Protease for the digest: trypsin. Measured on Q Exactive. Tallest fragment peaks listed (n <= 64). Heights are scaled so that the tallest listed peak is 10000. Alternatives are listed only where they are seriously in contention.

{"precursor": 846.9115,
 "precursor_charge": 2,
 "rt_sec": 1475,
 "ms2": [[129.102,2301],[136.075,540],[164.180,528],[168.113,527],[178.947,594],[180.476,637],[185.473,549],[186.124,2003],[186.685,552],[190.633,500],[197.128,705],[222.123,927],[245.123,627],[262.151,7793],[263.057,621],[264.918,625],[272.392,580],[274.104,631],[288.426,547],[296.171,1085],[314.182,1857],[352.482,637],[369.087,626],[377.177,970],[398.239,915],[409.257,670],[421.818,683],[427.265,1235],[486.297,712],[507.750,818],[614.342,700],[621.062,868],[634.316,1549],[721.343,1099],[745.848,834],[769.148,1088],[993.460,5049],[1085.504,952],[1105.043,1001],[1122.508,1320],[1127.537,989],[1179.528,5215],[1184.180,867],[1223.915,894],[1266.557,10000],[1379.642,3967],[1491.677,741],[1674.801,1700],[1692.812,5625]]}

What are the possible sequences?
- GKQLSGEGNTSGTVDSR, 0.99

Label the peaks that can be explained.
168.113 b2-H2O | 186.124 b2 | 245.123 y2-NH3 | 262.151 y2 | 274.104 SGE internal | 296.171 b3-H2O | 314.182 b3 | 377.177 y3 | 409.257 b4-H2O | 427.265 b4 | 634.316 y6 | 721.343 y7 | 993.460 y10 | 1122.508 y11 | 1179.528 y12 | 1266.557 y13 | 1379.642 y14 | 1692.812 prec

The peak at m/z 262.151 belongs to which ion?
m/z 262.151 is labelled y2, which refers to the last 2 residues (SR), charge 1+.